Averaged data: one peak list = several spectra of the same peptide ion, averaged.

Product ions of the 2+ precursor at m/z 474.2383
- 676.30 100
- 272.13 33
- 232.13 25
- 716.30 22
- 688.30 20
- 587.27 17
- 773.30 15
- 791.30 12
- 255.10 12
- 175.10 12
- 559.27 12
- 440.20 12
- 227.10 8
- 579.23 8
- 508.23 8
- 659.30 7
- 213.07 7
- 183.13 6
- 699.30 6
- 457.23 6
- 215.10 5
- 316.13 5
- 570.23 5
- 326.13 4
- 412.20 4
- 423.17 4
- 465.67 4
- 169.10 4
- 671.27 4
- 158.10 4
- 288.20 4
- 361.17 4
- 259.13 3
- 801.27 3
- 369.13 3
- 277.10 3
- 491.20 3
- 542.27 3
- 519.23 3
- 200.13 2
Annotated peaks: 175.10 (y1 +R); 232.13 (y2 +G); 361.17 (y3 +E); 508.23 (y4 +F); 579.23 (y5 +A); 676.30 (y6 +P); 791.30 (y7 +D); 272.13 (b2 +RD); 369.13 (b3 +P); 440.20 (b4 +A); 587.27 (b5 +F); 716.30 (b6 +E); 773.30 (b7 +G); 158.10 (y1-NH3); 215.10 (y2-NH3); 491.20 (y4-NH3); 659.30 (y6-NH3); 255.10 (b2-NH3); 423.17 (b4-NH3); 570.23 (b5-NH3); 699.30 (b6-NH3); 412.20 (a4); 559.27 (a5); 688.30 (a6)
Interpretation: RDPAFEGR
Confidence: firm, 99%
Other possibilities: none
PTMs: none; Chemical formula: C40H62N14O13; Calculated monoisotopic mass: 946.4621 Da; Share of listed intensity explained: 84%; Bond coverage: 7 of 7; Protein's organism: Rattus norvegicus

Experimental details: The sample was sourced from Rattus norvegicus. Fragmented by CID. Fragment masses are of low resolution, good to about 0.5 m/z.